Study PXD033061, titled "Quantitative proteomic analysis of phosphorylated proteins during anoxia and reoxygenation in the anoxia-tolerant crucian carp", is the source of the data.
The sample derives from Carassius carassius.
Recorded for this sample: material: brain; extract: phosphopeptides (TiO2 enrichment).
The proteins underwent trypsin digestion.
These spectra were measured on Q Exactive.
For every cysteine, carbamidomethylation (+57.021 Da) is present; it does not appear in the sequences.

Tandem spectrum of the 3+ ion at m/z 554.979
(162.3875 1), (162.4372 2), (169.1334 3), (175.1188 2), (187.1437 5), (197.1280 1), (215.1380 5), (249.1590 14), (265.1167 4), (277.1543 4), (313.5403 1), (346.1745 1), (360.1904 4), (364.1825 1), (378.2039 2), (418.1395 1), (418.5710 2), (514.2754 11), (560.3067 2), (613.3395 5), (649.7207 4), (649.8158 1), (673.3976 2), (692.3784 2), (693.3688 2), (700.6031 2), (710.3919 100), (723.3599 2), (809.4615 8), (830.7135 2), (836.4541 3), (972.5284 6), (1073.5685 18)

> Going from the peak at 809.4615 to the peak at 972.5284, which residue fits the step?
The residue mass of tyrosine (Y) is 163.0633, which matches the gap of 163.0669.

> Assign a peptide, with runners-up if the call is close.
LYTLVTYVPVTTHR
Chance of being right: 99%

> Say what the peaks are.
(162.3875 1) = n/a, (162.4372 2) = n/a, (169.1334 3) = internal-VP-CO, (175.1188 2) = y1, (187.1437 5) = internal-TL-CO, (197.1280 1) = internal-VP, (215.1380 5) = internal-TL, (249.1590 14) = a2, (265.1167 4) = internal-YT, (277.1543 4) = b2, (313.5403 1) = n/a, (346.1745 1) = n/a, (360.1904 4) = b3-H2O, (364.1825 1) = n/a, (378.2039 2) = b3, (418.1395 1) = n/a, (418.5710 2) = n/a, (514.2754 11) = y4, (560.3067 2) = n/a, (613.3395 5) = y5, (649.7207 4) = n/a, (649.8158 1) = n/a, (673.3976 2) = b6-H2O, (692.3784 2) = y6-H2O, (693.3688 2) = y6-NH3, (700.6031 2) = n/a, (710.3919 100) = y6, (723.3599 2) = n/a, (809.4615 8) = y7, (830.7135 2) = n/a, (836.4541 3) = b7-H2O, (972.5284 6) = y8, (1073.5685 18) = y9

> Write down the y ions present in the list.
y1, y4, y5, y6, y7, y8 and y9.

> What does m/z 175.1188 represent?
The signal at m/z 175.1188 corresponds to y1, namely the last residue (R), charge 1+.